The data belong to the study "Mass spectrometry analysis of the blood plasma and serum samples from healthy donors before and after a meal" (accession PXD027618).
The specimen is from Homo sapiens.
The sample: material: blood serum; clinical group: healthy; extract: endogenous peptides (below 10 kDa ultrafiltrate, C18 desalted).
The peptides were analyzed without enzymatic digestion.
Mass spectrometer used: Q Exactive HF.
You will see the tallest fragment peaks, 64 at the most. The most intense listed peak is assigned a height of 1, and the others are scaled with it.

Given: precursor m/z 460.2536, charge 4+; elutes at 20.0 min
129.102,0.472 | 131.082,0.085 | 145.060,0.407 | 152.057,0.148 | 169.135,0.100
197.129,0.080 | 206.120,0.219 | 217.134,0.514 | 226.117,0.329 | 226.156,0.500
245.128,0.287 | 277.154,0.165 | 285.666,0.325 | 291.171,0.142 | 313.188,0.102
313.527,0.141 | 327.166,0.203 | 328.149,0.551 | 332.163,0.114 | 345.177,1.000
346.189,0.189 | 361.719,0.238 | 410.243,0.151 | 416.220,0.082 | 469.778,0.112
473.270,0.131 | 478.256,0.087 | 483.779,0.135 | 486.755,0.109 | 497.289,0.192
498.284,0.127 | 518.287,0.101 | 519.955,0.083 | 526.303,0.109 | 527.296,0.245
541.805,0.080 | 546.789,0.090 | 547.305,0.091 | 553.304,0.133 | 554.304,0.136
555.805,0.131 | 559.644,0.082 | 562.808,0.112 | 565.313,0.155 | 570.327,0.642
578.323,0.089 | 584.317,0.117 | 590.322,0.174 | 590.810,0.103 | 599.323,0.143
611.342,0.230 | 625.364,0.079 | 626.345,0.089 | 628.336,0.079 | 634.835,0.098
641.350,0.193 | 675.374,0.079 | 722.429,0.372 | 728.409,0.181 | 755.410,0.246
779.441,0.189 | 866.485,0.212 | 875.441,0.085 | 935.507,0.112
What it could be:
* SGPVRSGPKPFSAPKPQT | 0.99
Elemental formula: C82H132N24O24; Calculated monoisotopic mass: 1836.9846 Da; Share of listed intensity explained: 63%; Measured neutral mass: 1836.985 Da
Matched peaks:
- y3, 345.177
- y5, 570.327
- y3-17, 328.149
- internal PF-28, 217.134
- internal PK, 226.156
- b2, 145.060
- internal PQ, 226.117
- y5^2, 285.666
- internal PF, 245.128
- b9, 866.485
- y3-18, 327.166
- b7, 641.350
- b5, 497.289
- y7, 728.409
- b12-18^2, 590.322
- y5-17^2, 277.154
- y16^3, 565.313
- b12^2, 599.323
- y5-17, 553.304
- y4, 473.270
- b11^2, 555.805
- b5 isotope, 498.284
- b6, 584.317
- internal PFS, 332.163
- y9^2, 486.755
- b12-17^2, 590.810
- internal PV-28, 169.135
- b13^2, 634.835
- b11-17^2, 547.305
- b11-18^2, 546.789
- y9-17^2, 478.256
- y8, 875.441
- y10-18^2, 541.805
- internal PV, 197.129
- internal PKPFSA, 628.336